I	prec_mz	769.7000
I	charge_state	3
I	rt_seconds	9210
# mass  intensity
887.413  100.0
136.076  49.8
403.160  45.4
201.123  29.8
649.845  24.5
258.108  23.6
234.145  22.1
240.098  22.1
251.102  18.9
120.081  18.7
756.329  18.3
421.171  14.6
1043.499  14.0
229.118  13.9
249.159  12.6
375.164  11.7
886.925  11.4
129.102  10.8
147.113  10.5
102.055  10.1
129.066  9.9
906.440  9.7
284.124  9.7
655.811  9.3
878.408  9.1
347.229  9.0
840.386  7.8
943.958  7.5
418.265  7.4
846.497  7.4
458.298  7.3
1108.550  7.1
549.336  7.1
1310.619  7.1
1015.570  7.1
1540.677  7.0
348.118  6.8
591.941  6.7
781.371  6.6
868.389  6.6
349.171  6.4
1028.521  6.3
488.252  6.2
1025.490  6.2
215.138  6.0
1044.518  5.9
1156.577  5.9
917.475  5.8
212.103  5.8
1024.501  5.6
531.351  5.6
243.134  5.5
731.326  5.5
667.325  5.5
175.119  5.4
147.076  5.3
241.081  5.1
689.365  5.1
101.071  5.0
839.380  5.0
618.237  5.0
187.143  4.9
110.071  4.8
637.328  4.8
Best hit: EQYIPN[Deamidated]EEFLHSDLLEDSK
Assignment confidence: 0.45
Alternatives: EQYIPNEEFLHSDLLEDSK at M+1 (0.45)
The 1 Da shift has two readings: isotope or deamidation.
Neutral mass: 2306.078 Da
Peaks accounted for (top candidate): 101.07: imm(Q) | 102.06: a1 | 110.07: imm(H) | 120.08: imm(F) | 129.10: y1-H2O | 136.08: imm(Y) | 147.11: y1 | 201.12: DL-CO internal | 215.14: LE-CO internal | 229.12: DL internal | 234.15: y2 | 240.10: b2-H2O | 241.08: b2-NH3 | 243.13: LE internal | 258.11: b2 | 349.17: y3 | 403.16: b3-H2O | 421.17: b3 | 618.24: PN[Deamidated]EEF internal | 731.33: PN[Deamidated]EEFL internal | 781.37: y13++ | 878.41: y15-H2O++ | 887.41: y15++ | 906.44: y8 | 943.96: y16++ | 1025.49: y17++ | 1043.50: y9 | 1156.58: y10

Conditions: Organism of origin: Homo sapiens. Protein cleavage by trypsin. Peptide fragmentation: HCD.